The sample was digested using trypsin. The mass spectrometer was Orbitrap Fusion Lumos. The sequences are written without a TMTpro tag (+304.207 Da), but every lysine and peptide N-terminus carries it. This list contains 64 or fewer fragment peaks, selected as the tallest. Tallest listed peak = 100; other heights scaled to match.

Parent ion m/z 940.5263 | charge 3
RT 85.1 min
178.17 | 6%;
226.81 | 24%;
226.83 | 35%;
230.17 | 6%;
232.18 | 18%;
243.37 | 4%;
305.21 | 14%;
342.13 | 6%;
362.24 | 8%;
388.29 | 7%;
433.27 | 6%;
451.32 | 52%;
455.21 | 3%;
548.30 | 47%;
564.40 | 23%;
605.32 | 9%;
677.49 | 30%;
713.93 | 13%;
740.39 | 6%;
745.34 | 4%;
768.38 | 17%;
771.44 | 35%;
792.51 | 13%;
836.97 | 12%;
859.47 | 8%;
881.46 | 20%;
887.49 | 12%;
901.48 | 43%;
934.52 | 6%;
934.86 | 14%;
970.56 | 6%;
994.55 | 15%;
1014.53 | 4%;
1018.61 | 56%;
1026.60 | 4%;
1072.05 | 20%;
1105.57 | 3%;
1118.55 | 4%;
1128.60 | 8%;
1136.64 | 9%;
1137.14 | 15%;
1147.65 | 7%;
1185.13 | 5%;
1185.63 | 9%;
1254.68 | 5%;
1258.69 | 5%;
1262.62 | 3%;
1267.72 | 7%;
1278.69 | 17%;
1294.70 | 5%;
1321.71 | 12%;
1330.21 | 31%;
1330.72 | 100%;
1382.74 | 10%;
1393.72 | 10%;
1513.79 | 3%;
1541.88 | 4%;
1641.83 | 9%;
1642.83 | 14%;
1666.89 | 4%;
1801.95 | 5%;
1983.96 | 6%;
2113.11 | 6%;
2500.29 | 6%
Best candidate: GADGYLLKDMEPEDLLK, high
Mods: only the fixed ones
Formula: C108[13C]21H210N22[15N]6O38S
Precursor error: -1.3 ppm
Share of listed intensity explained: 61%
Bond coverage: 15 of 16
Assigned peaks: 305.21: whole tag, 342.13: internal-PED, 362.24: b1, 433.27: b2, 451.32: y1, 455.21: internal-PEDL, 548.30: b3, 564.40: y2, 605.32: b4, 677.49: y3, 713.93: b8++, 740.39: a5, 768.38: b5, 771.44: b9++, 792.51: y4, 836.97: b10++, 881.46: b6, 901.48: b11++, 934.52: precursor-H2O+++, 934.86: precursor-NH3+++, 994.55: b7, 1014.53: b13++, 1018.61: y6, 1026.60: y12++, 1072.05: b14++, 1128.60: b15++, 1136.64: y14++, 1137.14: y14++ isotope, 1147.65: y7, 1185.13: b16++, 1185.63: y15-NH3++, 1278.69: y8, 1393.72: y9, 1541.88: b9, 1801.95: b11